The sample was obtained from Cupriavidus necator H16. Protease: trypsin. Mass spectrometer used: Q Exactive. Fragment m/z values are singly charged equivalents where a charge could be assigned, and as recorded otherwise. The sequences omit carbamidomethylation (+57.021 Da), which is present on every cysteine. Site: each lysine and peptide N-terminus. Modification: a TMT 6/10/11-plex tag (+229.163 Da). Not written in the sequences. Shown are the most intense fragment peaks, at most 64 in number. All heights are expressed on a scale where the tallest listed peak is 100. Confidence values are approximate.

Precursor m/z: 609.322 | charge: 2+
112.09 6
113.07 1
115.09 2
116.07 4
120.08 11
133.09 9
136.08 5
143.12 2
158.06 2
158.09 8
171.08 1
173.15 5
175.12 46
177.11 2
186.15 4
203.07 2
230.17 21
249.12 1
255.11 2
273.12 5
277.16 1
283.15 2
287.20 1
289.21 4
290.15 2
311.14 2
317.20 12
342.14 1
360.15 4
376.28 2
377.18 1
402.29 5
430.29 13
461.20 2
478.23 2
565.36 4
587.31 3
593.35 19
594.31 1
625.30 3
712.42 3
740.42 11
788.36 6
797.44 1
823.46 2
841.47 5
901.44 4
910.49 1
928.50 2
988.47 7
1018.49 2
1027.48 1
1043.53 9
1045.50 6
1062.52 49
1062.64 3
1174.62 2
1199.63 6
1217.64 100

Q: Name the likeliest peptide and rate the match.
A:
  SIYFTSDR, high, 99%

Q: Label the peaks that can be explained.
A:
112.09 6 imm R-NH3
113.07 1 unassigned
115.09 2 unassigned
116.07 4 unassigned
120.08 11 imm F
133.09 9 unassigned
136.08 5 imm Y
143.12 2 unassigned
158.06 2 unassigned
158.09 8 y(1)-NH3
171.08 1 unassigned
173.15 5 unassigned
175.12 46 y(1)
177.11 2 unassigned
186.15 4 unassigned
203.07 2 int. SD
230.17 21 tag ion
249.12 1 int. FT
255.11 2 unassigned
273.12 5 y(2)-NH3
277.16 1 int. IY
283.15 2 int. YF-CO
287.20 1 unassigned
289.21 4 a(1)
290.15 2 y(2)
311.14 2 int. YF
317.20 12 b(1)
342.14 1 unassigned
360.15 4 y(3)-NH3
376.28 2 unassigned
377.18 1 y(3)
402.29 5 a(2)
430.29 13 b(2)
461.20 2 y(4)-NH3
478.23 2 y(4)
565.36 4 a(3)
587.31 3 unassigned
593.35 19 b(3)
594.31 1 unassigned
625.30 3 y(5)
712.42 3 a(4)
740.42 11 b(4)
788.36 6 y(6)
797.44 1 unassigned
823.46 2 b(5)-H2O
841.47 5 b(5)
901.44 4 y(7)
910.49 1 b(6)-H2O
928.50 2 b(6)
988.47 7 unassigned
1018.49 2 unassigned
1027.48 1 unassigned
1043.53 9 b(7)
1045.50 6 unassigned
1062.52 49 unassigned
1062.64 3 unassigned
1174.62 2 unassigned
1199.63 6 unassigned
1217.64 100 parent